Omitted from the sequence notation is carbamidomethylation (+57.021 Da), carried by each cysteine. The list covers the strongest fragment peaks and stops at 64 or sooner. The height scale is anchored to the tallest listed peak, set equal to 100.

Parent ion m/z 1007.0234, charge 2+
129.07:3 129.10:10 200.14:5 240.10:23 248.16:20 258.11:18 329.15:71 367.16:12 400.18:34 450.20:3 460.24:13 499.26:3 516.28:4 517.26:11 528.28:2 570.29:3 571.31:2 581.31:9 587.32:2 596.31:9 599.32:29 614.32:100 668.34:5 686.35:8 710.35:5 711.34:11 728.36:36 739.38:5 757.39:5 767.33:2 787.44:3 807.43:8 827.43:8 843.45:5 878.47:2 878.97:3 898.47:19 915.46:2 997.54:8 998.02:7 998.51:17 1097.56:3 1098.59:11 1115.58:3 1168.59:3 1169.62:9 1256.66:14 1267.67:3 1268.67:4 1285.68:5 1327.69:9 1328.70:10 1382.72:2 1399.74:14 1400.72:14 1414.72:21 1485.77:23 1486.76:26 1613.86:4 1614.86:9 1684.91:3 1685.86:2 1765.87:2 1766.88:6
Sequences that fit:
- (ac)-SQAAKASASATVAVNPGPDTK [secure, 99%]
Modified residues: acetylation on the N-terminus
Elemental formula: C84H141N25O32
Calculated monoisotopic mass: 2012.0174 Da
Bonds covered: 17 of 20
Protein: Beta-crystallin B1 (CRYBB1, P53674)
Protein positions: 2-22
Organism: Homo sapiens
Residues whose order the peaks leave open: S1-Q2, P18-D19, T20-K21
Peaks accounted for:
y(1)-H2O+	129.10
internal AK	200.14
b(2)-H2O+	240.10
y(2)+	248.16
b(2)+	258.11
b(3)+	329.15
internal PGPD	367.16
b(4)+	400.18
y(4)+	460.24
y(5)-H2O+	499.26
y(5)+	517.26
b(5)+	528.28
b(6)-H2O+	581.31
y(6)-H2O+	596.31
b(6)+	599.32
y(6)+	614.32
b(7)-H2O+	668.34
b(7)+	686.35
y(7)-H2O+	710.35
y(7)-NH3+	711.34
y(7)+	728.36
b(8)-H2O+	739.38
b(8)+	757.39
y(17)++	807.43
y(8)+	827.43
y(19)++	878.47
y(19)++ M+1	878.97
y(9)+	898.47
b(10)+	915.46
y(10)+	997.54
precursor-H2O++	998.02
precursor-NH3++	998.51
b(12)-H2O+	1097.56
y(11)+	1098.59
b(12)+	1115.58
b(13)-H2O+	1168.59
y(12)+	1169.62
y(13)+	1256.66
b(14)-H2O+	1267.67
b(14)-H2O+ M+1	1268.67
b(14)+	1285.68
y(14)+	1327.69
y(14)+ M+1	1328.70
b(15)+	1399.74
y(15)+	1414.72
y(16)+	1485.77
y(16)+ M+1	1486.76
y(17)+	1613.86
y(18)+	1684.91
b(19)+	1765.87

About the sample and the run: Sample species: Homo sapiens. The digestion used trypsin. The data were collected using HCD fragmentation.